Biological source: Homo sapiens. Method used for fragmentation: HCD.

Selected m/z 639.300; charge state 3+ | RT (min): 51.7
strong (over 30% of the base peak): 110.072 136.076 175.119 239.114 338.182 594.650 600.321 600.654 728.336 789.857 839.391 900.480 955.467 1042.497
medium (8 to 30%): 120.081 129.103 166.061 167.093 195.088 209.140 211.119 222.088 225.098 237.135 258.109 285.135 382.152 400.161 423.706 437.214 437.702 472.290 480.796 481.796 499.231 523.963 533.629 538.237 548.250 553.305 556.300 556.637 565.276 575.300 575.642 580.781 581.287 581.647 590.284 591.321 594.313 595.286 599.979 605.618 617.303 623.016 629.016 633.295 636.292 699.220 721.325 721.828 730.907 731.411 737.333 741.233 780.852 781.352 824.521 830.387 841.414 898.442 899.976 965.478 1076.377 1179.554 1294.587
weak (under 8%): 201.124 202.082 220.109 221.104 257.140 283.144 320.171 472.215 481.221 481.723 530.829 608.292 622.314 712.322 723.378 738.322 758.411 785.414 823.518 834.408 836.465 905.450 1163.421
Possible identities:
  THVHFDHSGGLYQFDR: 0.99
Modifications: none; Formula: C86H118N26O25; Calculated monoisotopic mass: 1914.8761 Da; Matched intensity: 56%; Cleavages seen: 14 of 15; Species: Homo sapiens; Stretches of unproven order: F14-D15
Annotation:
imm H	110.07
imm F	120.08
imm Y	136.08
y1	175.12
internal-SGG	202.08
internal-HV-CO	209.14
a2	211.12
b2-H2O	221.10
internal-HS	225.10
internal-HV	237.14
b2	239.11
internal-HF-CO	257.14
y4 2+	283.14
internal-HF	285.14
b3-H2O	320.17
b3	338.18
internal-HFD	400.16
y3	437.21
b7 2+	437.70
b8-H2O 2+	472.22
b8 2+	481.22
b8 2+ isotope	481.72
internal-VHFD	499.23
b10 2+	538.24
y4-NH3	548.25
y4	565.28
y10 2+	590.28
a5	594.31
y15 3+	605.62
b5	622.31
precursor-H2O 3+	633.30
y12-H2O 2+	712.32
y12 2+	721.33
y12 2+ isotope	721.83
y5	728.34
b6	737.33
y13-H2O 2+	780.85
y13-NH3 2+	781.35
y13 2+	789.86
y14-H2O 2+	830.39
y14 2+	839.39
y6	841.41
y7	898.44
y8	955.47
y9	1042.50
y10	1179.55
y11	1294.59